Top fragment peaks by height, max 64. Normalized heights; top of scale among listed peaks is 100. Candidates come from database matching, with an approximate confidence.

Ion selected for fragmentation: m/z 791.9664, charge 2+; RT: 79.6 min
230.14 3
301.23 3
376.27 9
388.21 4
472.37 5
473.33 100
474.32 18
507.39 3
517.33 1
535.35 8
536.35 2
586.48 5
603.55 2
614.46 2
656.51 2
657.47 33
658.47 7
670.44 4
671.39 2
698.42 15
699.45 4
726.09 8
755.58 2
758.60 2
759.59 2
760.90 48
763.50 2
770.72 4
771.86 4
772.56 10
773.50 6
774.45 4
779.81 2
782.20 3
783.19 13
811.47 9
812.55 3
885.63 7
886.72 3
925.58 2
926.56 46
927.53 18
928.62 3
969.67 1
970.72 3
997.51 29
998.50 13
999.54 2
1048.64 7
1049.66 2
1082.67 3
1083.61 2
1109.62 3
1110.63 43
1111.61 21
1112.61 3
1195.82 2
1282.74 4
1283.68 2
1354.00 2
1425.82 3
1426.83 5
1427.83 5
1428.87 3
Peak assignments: 376.27 -> y1 +K[+229.1629] | 473.33 -> y2 +P | 586.48 -> y3 +I | 657.47 -> y4 +A | 772.56 -> y5 +D | 885.63 -> y6 +I | 1048.64 -> y7 +Y | 1195.82 -> y8 +F | 1282.74 -> y9 +S | 301.23 -> b1 +[+229.1629]-A | 388.21 -> b2 +S | 535.35 -> b3 +F | 698.42 -> b4 +Y | 811.47 -> b5 +I | 926.56 -> b6 +D | 997.51 -> b7 +A | 1110.63 -> b8 +I | 517.33 -> b3-18 | 507.39 -> a3 | 670.44 -> a4 | 1082.67 -> a8 | 783.19 -> precursor-18(2+) | 474.32 -> y2+i | 536.35 -> b3+i | 658.47 -> y4+i | 699.45 -> b4+i | 773.50 -> y5+i | 812.55 -> b5+i | 886.72 -> y6+i | 927.53 -> b6+i | 998.50 -> b7+i | 1049.66 -> y7+i | 1111.61 -> b8+i | 1283.68 -> y9+i
Call: [+229.1629]-ASFYIDAIPK[+229.1629]
Confidence: almost certain, 99%
Mods: a TMT 6/10/11-plex tag on the N-terminus and a TMT 6/10/11-plex tag on K10
Molecular formula: C70[13C]8H121N13[15N]2O19
Calculated mass: 1581.9172 Da
Precursor error: +0.6 ppm
Bond coverage: 9 of 9
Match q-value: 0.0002
From protein: Penicillin V acylase. Cysteine peptidase. MEROPS family C59 (Synpcc7942_2150, Q31L89)
Taxon: Synechococcus elongatus

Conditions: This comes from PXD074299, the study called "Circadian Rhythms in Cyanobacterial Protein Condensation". Sample organism: Synechococcus elongatus PCC 7942 = FACHB-805. Conditions of this sample: strain: PCC 7942; time: dusk; extract: insoluble pellet fraction. Proteolysis: trypsin. Acquisition details: instrument Orbitrap Fusion Lumos, fragmentation CID. Fragment masses are of low resolution, good to about 0.5 m/z.